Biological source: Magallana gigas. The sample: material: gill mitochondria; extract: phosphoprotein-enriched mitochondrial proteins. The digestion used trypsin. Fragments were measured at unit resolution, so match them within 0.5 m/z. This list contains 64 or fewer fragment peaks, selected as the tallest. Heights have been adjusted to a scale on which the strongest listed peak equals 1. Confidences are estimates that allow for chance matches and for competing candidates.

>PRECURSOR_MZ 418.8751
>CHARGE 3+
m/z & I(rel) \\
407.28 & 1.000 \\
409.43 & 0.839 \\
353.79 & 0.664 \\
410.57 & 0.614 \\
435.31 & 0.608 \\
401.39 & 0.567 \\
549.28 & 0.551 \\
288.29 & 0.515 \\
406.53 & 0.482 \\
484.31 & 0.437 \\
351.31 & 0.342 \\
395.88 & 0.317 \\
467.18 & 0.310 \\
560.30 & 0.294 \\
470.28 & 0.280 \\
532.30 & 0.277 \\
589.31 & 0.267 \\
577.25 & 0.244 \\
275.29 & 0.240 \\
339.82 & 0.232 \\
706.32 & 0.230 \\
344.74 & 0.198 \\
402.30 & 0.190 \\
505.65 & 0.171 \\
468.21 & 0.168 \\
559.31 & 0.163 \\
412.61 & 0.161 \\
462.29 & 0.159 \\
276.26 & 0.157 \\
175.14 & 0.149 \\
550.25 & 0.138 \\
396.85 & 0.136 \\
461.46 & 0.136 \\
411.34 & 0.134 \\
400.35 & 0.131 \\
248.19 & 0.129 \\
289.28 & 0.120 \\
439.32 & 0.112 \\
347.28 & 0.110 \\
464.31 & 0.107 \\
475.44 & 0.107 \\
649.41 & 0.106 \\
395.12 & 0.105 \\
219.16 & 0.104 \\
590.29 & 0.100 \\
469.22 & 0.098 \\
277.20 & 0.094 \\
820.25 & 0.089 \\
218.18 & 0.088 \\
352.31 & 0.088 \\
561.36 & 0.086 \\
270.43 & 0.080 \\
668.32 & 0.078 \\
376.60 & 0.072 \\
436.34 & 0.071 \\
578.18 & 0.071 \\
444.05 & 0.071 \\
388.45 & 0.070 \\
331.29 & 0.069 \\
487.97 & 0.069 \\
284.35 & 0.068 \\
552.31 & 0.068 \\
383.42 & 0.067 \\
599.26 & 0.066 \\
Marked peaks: {"y1+": 175.14, "y2+": 288.29, "y3+": 435.31, "y3++": 218.18, "y4+": 549.28, "y4++": 275.29, "y5++": 339.82, "b3+": 347.28, "b4+": 462.29, "b5+": 577.25, "b6+": 706.32, "b6++": 353.79, "b8++": 484.31, "b6-H2O++": 344.74, "a2+": 248.19, "y3+ isotope": 436.34, "y4+ isotope": 550.25, "b5+ isotope": 578.18}
Peptide call: KFADDENFLR
How sure: 0.99
Mods: none
Calculated monoisotopic mass: 1253.6041 Da
Mass error: -0.5 ppm
Share of listed intensity explained: 34%
Bond coverage: 7 of 9
Precursor neutral mass: 1253.603 Da
Residues whose order the peaks leave open: K1-A3